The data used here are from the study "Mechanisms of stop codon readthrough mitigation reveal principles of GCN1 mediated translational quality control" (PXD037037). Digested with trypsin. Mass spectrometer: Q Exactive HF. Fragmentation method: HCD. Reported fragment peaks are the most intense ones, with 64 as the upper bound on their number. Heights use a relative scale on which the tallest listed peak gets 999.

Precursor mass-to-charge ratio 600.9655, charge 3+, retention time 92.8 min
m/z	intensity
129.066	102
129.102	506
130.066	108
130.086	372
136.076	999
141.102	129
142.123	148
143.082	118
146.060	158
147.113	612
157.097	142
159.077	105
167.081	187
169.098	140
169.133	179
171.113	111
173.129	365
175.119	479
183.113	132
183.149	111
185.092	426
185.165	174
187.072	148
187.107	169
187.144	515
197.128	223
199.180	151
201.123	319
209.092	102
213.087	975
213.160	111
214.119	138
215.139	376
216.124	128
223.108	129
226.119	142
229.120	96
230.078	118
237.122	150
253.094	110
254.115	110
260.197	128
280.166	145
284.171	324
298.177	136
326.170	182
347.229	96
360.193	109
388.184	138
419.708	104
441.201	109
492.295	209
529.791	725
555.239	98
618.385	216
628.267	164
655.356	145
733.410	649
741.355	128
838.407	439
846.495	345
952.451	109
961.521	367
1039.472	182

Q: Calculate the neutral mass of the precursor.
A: Using (m/z − 1.00728) × 3, the mass is 1799.875 Da.

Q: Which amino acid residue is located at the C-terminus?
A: Lysine (K).

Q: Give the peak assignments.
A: 129.102 = y(1)-H2O, 130.086 = y(1)-NH3, 136.076 = Imm-Y, 147.113 = y(1), 187.144 = a(2), 197.128 = b(2)-H2O, 215.139 = b(2), 280.166 = internal PSL-H2O, 284.171 = y(2), 298.177 = internal PSL, 360.193 = b(3)-H2O, 419.708 = y(7)++, 555.239 = internal PLNDD, 628.267 = y(5), 741.355 = y(6), 838.407 = y(7), 952.451 = y(8), 1039.472 = y(9)

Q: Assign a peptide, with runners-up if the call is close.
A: ITYSPSLSNPLNDDHK
Assignment confidence: 0.99
Next best: -

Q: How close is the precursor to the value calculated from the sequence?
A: The expected m/z is 600.9636, making the error +3.1 ppm.

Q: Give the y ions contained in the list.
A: y1, y2, y5, y6, y7, y8 and y9.

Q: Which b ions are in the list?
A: b2.

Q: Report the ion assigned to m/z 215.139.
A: Identity of m/z 215.139: b(2) - the first 2 residues (IT), charge 1+.